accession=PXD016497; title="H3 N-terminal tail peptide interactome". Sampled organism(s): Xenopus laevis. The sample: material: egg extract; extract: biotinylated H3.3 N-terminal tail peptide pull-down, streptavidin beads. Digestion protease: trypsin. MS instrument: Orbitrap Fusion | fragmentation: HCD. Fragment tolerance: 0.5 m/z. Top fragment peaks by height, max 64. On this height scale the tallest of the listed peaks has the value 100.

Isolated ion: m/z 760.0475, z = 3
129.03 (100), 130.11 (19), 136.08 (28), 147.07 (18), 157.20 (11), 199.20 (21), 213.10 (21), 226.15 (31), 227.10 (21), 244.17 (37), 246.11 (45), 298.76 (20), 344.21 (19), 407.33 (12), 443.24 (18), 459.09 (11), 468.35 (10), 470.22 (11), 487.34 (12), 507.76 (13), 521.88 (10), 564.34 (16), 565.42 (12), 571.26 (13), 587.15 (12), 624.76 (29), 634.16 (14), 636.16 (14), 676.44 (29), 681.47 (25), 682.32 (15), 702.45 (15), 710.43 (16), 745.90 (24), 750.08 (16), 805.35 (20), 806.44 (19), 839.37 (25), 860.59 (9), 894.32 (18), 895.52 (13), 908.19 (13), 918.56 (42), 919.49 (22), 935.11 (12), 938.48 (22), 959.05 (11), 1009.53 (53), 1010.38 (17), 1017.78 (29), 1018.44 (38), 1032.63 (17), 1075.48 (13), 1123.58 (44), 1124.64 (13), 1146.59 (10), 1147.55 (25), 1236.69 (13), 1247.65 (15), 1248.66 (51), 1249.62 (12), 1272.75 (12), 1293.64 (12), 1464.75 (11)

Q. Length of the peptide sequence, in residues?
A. Length: 19 residues.

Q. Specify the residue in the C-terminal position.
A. Lysine (K)

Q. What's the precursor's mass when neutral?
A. It is 2277.121 Da, since (m/z − 1.00728) × 3 gives that value.

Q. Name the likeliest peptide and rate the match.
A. KDPDMVKDIINDEETQFLK
Assignment confidence: almost certain, 99%

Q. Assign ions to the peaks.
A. {"129.03": "y(1)-H2O", "1009.53": "y(8)", "1123.58": "y(9)", "1018.44": "y(17)++", "244.17": "b(2)", "226.15": "b(2)-H2O", "147.07": "y(1)", "894.32": "y(7)", "1010.38": "y(8) M+1", "636.16": "y(5)", "1124.64": "y(9) M+1", "1075.48": "y(18)++", "1236.69": "y(10)", "587.15": "b(5)", "407.33": "y(3)", "1464.75": "y(12)", "521.88": "b(9)++"}

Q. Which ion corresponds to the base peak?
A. It is y(1)-H2O at m/z 129.03: the last residue (K), charge 1+ after loss of water.

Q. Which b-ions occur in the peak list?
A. b2, b5 and b9.

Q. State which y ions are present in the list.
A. y1, y3, y5, y7, y8, y9, y10, y12, y17 and y18.